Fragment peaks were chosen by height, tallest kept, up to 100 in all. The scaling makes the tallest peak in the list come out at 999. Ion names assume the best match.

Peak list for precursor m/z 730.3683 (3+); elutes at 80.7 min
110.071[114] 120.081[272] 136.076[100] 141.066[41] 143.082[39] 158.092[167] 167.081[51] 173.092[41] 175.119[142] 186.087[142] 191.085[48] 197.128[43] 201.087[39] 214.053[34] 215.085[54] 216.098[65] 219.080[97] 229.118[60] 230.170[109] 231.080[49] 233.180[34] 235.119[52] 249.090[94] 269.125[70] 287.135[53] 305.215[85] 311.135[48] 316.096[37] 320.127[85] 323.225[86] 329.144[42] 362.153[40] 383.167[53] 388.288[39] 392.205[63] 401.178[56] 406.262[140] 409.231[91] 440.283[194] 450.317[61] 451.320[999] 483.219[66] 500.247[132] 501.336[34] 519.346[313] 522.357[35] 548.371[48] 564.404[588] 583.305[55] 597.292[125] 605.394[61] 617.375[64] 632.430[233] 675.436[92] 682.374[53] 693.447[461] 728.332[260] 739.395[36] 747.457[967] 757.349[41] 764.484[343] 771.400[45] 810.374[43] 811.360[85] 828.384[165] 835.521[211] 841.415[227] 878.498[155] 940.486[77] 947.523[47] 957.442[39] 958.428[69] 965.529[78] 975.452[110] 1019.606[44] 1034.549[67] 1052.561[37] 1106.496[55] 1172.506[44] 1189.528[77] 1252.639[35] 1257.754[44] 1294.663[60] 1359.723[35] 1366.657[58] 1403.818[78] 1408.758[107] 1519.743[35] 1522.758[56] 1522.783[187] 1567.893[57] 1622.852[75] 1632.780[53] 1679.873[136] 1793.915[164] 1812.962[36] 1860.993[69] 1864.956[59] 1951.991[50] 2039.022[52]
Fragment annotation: {"451.320": "y1+", "564.404": "y2+", "693.447": "y3+", "764.484": "y4+", "835.521": "y5+", "186.087": "b2+", "287.135": "b3+", "401.178": "b4+", "500.247": "b5+", "757.349": "b7+", "828.384": "b8+", "975.452": "b9+", "1106.496": "b10+", "675.436": "y3-H2O+", "747.457": "y4-NH3+", "965.529": "y6-NH3+", "1019.606": "y7-CH4SO+", "269.125": "b3-H2O+", "383.167": "b4-H2O+", "483.219": "b5-NH3+", "810.374": "b8-H2O+", "811.360": "b8-NH3+", "957.442": "b9-H2O+", "958.428": "b9-NH3+", "1189.528": "b11-H2O+", "158.092": "a2+", "143.082": "internal-AA", "173.092": "internal-AT", "191.085": "internal-M[+15.9949]A-CO", "201.087": "internal-AE", "216.098": "internal-TN", "219.080": "internal-M[+15.9949]A", "229.118": "internal-VE", "231.080": "internal-TM[+15.9949]-H2O", "249.090": "internal-TM[+15.9949]", "311.135": "internal-EQA-H2O", "320.127": "internal-TM[+15.9949]A", "329.144": "internal-EQA", "120.081": "F immonium", "305.215": "intact tag"}
Likeliest peptide: NATNVEQAFMTM[+15.9949]AAEIK[+304.2071] - 95%
Modifications: oxidation on M12 and a TMTpro tag on K17
Elemental formula: C87[13C]7H154N22[15N]2O31S2
Calculated monoisotopic mass: 2188.0829 Da
Share of listed intensity explained: 56%
Neutral mass: 2188.083 Da

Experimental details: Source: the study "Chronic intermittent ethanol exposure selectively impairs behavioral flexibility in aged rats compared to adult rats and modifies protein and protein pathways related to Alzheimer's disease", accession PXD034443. The sample derives from Rattus norvegicus. Conditions of this sample: material: hippocampus; time: young adult (8 weeks old at start); tmt mix: ethanol gavage and water gavage rats; fraction: 16. Digestion enzyme: trypsin. Mass spectrometer: Q Exactive HF.